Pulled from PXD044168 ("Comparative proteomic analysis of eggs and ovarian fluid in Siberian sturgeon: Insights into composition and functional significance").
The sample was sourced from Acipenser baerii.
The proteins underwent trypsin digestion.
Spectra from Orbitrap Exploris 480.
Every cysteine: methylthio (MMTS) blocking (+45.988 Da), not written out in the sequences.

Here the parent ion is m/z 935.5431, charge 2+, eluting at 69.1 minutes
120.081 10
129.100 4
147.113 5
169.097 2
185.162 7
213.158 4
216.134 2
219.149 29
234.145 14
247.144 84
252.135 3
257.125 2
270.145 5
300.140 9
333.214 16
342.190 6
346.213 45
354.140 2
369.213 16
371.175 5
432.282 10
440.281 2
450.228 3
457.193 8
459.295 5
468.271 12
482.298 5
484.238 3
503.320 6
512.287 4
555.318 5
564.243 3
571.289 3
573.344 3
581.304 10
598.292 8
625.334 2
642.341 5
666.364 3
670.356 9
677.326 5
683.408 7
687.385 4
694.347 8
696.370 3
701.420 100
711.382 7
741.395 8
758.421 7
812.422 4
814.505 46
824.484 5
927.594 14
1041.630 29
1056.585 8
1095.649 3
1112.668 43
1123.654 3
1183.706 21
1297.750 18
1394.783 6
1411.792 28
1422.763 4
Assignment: VFVINNAANILPTAVVSK, 0.99
Modifications: none
Theoretical neutral mass: 1869.0724 Da
Precursor error: -0.4 ppm
Bonds covered: 15 of 17
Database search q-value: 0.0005
Termini: one end was not made by the enzyme
Explained peaks: 120.081 = imm F | 147.113 = y1 | 213.158 = internal-VI | 216.134 = y2-H2O | 219.149 = a2 | 234.145 = y2 | 247.144 = b2 | 252.135 = internal-PTA-H2O | 257.125 = internal-NAA | 270.145 = internal-PTA | 333.214 = y3 | 346.213 = b3 | 369.213 = internal-PTAV | 432.282 = y4 | 459.295 = b4 | 503.320 = y5 | 555.318 = internal-PTAVVS | 573.344 = b5 | 670.356 = b6-NH3 | 683.408 = y7-H2O | 687.385 = b6 | 701.420 = y7 | 741.395 = b7-NH3 | 758.421 = b7 | 814.505 = y8 | 927.594 = y9 | 1041.630 = y10 | 1056.585 = b10 | 1095.649 = y11-NH3 | 1112.668 = y11 | 1183.706 = y12 | 1297.750 = y13 | 1411.792 = y14